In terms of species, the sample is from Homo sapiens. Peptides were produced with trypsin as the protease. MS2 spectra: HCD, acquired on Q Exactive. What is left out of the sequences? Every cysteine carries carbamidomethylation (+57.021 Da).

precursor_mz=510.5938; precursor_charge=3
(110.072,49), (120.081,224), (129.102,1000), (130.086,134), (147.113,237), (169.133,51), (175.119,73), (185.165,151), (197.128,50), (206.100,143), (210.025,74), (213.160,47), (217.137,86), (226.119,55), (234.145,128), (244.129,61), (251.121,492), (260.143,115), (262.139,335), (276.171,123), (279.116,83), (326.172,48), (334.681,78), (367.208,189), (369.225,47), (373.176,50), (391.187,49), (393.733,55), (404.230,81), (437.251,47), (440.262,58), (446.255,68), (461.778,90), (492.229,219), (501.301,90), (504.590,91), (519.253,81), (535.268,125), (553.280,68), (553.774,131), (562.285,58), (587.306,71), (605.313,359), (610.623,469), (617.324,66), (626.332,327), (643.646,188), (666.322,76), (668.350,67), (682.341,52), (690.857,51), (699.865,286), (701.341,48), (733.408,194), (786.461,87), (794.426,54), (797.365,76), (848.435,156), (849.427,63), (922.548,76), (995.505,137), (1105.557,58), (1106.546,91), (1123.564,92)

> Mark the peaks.
immonium F = 120.08, y1-H2O+ = 129.10, y1-NH3+ = 130.09, y1+ = 147.11, y2-H2O+ = 244.13, a2+ = 251.12, y2+ = 262.14, internal FK = 276.17, b2+ = 279.12, y6++ = 367.21, y3-H2O+ = 373.18, internal FKQ = 404.23, y4+ = 492.23, precursor-H2O+++ = 504.59, internal KQFN(deam) = 519.25, b4+ = 535.27, y9-H2O++ = 553.28, y9-NH3++ = 553.77, y9++ = 562.29, y5-H2O+ = 587.31, y5+ = 605.31, y10-H2O++ = 617.32, y10++ = 626.33, b5+ = 682.34, y11-H2O++ = 690.86, y11++ = 699.87, y6+ = 733.41, b6+ = 797.37, y7+ = 848.44, y8+ = 995.51, y9-H2O+ = 1105.56, y9-NH3+ = 1106.55, y9+ = 1123.56

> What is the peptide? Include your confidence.
1) MFKQFN(deam)KLTEDK - confident, 99%

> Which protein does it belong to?
Transcription intermediary factor 1-beta (TRIM28, Q13263), residues 768 to 779.

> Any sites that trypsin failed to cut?
Uncut after K3 and K7; total 2.

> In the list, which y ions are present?
y1, y2, y4, y5, y6, y7, y8, y9, y10 and y11.